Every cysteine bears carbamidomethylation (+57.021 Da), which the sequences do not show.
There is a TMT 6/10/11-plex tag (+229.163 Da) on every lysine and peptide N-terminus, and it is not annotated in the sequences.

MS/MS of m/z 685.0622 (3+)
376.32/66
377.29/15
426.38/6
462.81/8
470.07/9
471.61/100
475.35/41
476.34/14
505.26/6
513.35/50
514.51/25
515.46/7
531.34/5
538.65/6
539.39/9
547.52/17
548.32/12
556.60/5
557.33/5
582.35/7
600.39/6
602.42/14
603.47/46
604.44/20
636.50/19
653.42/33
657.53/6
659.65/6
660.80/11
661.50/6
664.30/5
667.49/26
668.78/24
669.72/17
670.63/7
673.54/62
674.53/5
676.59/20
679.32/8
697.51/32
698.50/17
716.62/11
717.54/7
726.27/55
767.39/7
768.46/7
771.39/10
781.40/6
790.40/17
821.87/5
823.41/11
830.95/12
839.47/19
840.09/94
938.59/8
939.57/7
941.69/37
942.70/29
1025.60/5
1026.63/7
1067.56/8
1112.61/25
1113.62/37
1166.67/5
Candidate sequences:
1) SPVPSPGSSSPQLQVK [0.99]
Modifications: only the fixed ones | Formula: C85[13C]8H155N21[15N]2O28 | Mass error: +1.3 ppm | Share of listed intensity explained: 48% | From protein: MICAL-like protein 1 (MICALL1, Q8N3F8) | Location: 612-627 | Taxon: Homo sapiens | Order taken from the database: S1-V3, P4-S5, P6-S8, P11-Q12
What each peak is: 376.32 y1, 377.29 y1 iso1, 470.07 b8++, 471.61 y6++, 475.35 y2, 476.34 y2 iso1, 513.35 b3 or b9++, 603.47 y3, 604.44 y3 iso1, 697.51 b5, 716.62 y4, 717.54 y4 iso1, 726.27 b13++, 771.39 y13++, 790.40 b14++, 839.47 b15++, 938.59 b8, 941.69 y6, 1025.60 b9, 1112.61 b10

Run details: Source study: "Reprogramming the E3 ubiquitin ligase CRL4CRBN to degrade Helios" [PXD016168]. Taxon: Homo sapiens. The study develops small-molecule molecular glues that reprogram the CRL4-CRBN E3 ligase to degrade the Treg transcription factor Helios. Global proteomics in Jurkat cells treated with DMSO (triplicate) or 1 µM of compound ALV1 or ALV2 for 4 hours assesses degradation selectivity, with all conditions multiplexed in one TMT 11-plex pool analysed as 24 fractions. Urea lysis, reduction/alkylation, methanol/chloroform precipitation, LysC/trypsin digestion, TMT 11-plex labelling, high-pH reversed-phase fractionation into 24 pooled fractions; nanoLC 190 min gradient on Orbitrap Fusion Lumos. Sample conditions: run type: fraction series; strain: Jurkat; material: cells; health: T-cell acute lymphoblastic leukemia cell line; time: 4 hours; tmt channels: vehicle (DMSO) x3, ALV1 1 µM, ALV2 1 µM; fraction: 14. The protease used was trypsin. How were the spectra acquired? On Orbitrap Fusion Lumos, using CID. Expect fragment mass errors of up to 0.5 m/z.